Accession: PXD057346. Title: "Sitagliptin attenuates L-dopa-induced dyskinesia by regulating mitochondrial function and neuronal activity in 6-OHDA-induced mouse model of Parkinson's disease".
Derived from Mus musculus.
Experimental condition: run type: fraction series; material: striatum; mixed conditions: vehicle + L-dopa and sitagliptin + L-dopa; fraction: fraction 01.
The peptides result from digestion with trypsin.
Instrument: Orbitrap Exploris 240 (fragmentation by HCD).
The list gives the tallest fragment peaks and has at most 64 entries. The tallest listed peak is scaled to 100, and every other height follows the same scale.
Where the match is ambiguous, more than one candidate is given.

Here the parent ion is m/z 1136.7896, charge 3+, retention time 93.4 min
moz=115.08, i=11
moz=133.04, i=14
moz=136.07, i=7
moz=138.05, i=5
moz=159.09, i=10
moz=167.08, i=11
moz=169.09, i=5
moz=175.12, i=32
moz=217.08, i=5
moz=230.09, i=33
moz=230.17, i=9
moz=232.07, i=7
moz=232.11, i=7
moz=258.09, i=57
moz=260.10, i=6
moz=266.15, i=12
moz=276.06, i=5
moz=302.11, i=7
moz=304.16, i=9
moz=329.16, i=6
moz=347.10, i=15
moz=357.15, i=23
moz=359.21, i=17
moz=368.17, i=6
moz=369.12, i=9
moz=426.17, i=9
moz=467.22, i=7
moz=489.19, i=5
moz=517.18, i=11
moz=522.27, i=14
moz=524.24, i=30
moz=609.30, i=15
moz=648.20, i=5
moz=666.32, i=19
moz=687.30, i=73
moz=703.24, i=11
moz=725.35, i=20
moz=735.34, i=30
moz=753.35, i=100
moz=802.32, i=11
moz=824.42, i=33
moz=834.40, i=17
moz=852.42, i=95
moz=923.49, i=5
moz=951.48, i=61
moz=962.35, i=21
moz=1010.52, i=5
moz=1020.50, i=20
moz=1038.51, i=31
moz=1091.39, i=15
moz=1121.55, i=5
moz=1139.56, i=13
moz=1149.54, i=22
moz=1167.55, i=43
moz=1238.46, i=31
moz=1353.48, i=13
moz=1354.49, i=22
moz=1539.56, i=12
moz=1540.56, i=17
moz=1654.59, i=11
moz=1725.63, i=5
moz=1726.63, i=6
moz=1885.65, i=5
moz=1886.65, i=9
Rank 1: [TMT6plex]-EYSGSVVSEPC[Carbamidomethyl]VC[Carbamidomethyl]ADWDFEC[Carbamidomethyl]DYGYER
Confidence: 99%
Alternative assignments: none
PTMs: a TMT 6/10/11-plex tag on the N-terminus, carbamidomethylation on C11, carbamidomethylation on C13 and carbamidomethylation on C20 | Molecular formula: C144[13C]4H207N34[15N]O52S3 | Theoretical neutral mass: 3407.3896 Da | Mass error: -12.5 ppm | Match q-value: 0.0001
Marked peaks: imm. C(cam) 133.04 | imm. Y 136.07 | imm. W 159.09 | y1 175.12 | int(SE) 217.08 | int(PC[Carbamidomethyl]-CO) 230.09 | intact tag 230.17 | int(C[Carbamidomethyl]A) 232.07 | int(C[Carbamidomethyl]V-CO) 232.11 | int(PC[Carbamidomethyl]) 258.09 | int(C[Carbamidomethyl]V) 260.10 | int(C[Carbamidomethyl]D) 276.06 | int(DW) 302.11 | y2 304.16 | int(C[Carbamidomethyl]AD) 347.10 | int(PC[Carbamidomethyl]V) 357.15 | b1 359.21 | y3 467.22 | int(PC[Carbamidomethyl]VC[Carbamidomethyl]) 517.18 | b2 522.27 | y4 524.24 | b3 609.30 | b4 666.32 | y5 687.30 | int(PC[Carbamidomethyl]VC[Carbamidomethyl]AD) 703.24 | a5 725.35 | b5-H2O 735.34 | b5 753.35 | y6 802.32 | a6 824.42 | b6-H2O 834.40 | b6 852.42 | a7 923.49 | b7 951.48 | y7 962.35 | a8 1010.52 | b8-H2O 1020.50 | b8 1038.51 | y8 1091.39 | a9 1139.56 | b9-H2O 1149.54 | b9 1167.55 | y9 1238.46 | y10 1353.48 | y11 1539.56 | y11 M+1 1540.56 | y12 1654.59 | y13 1725.63 | y13 M+1 1726.63 | y14 1885.65 | y14 M+1 1886.65